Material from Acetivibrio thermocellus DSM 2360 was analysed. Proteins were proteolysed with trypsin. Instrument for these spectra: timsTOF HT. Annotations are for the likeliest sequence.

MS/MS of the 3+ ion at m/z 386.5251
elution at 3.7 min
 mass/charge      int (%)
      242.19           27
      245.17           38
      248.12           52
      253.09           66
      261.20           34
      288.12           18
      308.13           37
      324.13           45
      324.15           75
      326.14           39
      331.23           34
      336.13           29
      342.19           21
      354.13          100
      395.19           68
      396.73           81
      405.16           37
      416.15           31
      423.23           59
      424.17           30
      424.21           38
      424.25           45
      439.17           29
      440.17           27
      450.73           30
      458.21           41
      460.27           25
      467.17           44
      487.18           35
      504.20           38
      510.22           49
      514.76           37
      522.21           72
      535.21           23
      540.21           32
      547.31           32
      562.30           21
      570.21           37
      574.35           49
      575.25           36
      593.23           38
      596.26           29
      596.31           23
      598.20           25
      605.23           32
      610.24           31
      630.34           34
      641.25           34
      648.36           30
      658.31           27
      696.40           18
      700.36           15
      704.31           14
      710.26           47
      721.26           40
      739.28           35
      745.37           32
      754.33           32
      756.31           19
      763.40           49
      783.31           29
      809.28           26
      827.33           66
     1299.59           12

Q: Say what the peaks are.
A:
331.23: y3 +AIK
460.27: y4 +E
547.31: y5 +S
648.36: y6 +T
763.40: y7 +D
450.73: y8^2 +H
395.19: b3 +AWH
510.22: b4 +D
827.33: b7 +TSE
630.34: y6-18
745.37: y7-18
405.16: b7-18^2
288.12: internal SEA
439.17: internal WHD

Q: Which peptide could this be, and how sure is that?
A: AWHDTSEAIK, probability 99%

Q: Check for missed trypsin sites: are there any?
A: No missed sites.

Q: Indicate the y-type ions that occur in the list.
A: y3, y4, y5, y6, y7 and y8.